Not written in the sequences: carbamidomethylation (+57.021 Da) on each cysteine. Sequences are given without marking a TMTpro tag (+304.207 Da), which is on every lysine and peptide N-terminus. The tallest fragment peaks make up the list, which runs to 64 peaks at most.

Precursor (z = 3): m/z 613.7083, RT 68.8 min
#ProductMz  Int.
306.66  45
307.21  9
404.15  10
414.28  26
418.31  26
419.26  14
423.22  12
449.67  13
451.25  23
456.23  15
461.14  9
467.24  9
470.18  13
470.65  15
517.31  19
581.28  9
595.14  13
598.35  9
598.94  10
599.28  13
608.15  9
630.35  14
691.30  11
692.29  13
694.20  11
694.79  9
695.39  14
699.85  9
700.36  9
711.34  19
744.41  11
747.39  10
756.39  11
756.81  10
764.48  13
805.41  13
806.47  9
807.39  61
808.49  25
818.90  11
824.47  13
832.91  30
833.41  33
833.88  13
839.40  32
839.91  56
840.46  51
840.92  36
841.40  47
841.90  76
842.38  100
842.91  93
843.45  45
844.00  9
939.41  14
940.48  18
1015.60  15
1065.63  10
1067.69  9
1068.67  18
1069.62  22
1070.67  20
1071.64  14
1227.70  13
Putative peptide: LVLNTAVPDRLPAR
Estimated confidence: 0.99
Other possibilities: n/a
Explained intensity: 17%; Bond coverage: 8 of 13; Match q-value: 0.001; Protein match: Cell division control protein 6 homolog (CDC6, Q99741); Location: 162-175; Protein's organism: Homo sapiens
Matched peaks:
- y4, 456.23
- y5++ +R, 306.66
- y7 +PD, 824.47
- y13++, 711.34
- b1 +L, 418.31
- b2 +V, 517.31
- b3 +L, 630.35
- b4 +N, 744.41
- b7 +TAV, 1015.60
- b9 +PD, 1227.70
- b10++ +R, 692.29
- b13++ +LPA, 833.41

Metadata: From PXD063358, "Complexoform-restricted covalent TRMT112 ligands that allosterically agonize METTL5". The sample was sourced from Homo sapiens. Conditions of this sample: strain: Ramos; material: cells; extract: streptavidin enrichment of probe-labelled proteins (protein-directed ABPP); method: TMT multiplex, MS3, Orbitrap; multiplexed conditions: DMSO or competitors FWG-1A, FWG-1B, FWG-2A, FWG-2B (50 µM, 3 h) followed by alkyne probes FWG-3A, FWG-3B, FWG-4A, FWG-4B (10 µM, 1 h); fraction: 09. Enzyme: trypsin. Fragmentation type: CID. Fragments were measured at unit resolution, so match them within 0.5 m/z.